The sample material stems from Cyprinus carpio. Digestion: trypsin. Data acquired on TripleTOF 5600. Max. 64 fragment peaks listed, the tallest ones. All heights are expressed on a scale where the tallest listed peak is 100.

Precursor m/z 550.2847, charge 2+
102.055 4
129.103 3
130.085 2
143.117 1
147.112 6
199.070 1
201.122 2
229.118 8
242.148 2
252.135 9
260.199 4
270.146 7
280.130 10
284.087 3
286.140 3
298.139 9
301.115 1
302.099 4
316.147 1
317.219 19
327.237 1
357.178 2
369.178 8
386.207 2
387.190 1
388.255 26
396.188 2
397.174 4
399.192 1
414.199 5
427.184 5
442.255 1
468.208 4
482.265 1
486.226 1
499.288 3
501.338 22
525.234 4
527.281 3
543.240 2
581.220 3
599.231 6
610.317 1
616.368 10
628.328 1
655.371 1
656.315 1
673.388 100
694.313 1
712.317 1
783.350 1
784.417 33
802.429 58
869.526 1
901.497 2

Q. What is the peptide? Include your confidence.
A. [-17.0265]-QSVEGDIAGLK
Estimated confidence: high

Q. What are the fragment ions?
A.
102.055	immonium E
129.103	y1-H2O
130.085	y1-NH3
147.112	y1
199.070	b2
201.122	int(VE-CO)
229.118	int(VE)
242.148	int(IAG)
260.199	y2
270.146	a3
280.130	b3-H2O
284.087	int(EGD-H2O)
286.140	int(VEG)
298.139	b3
302.099	int(EGD)
316.147	int(SVE)
317.219	y3
357.178	int(GDIA)
388.255	y4
427.184	b4
442.255	y9-H2O^2
501.338	y5
581.220	b6-H2O
599.231	b6
616.368	y6
655.371	y7-H2O
673.388	y7
694.313	b7-H2O
712.317	b7
783.350	b8
784.417	y8-H2O
802.429	y8
901.497	y9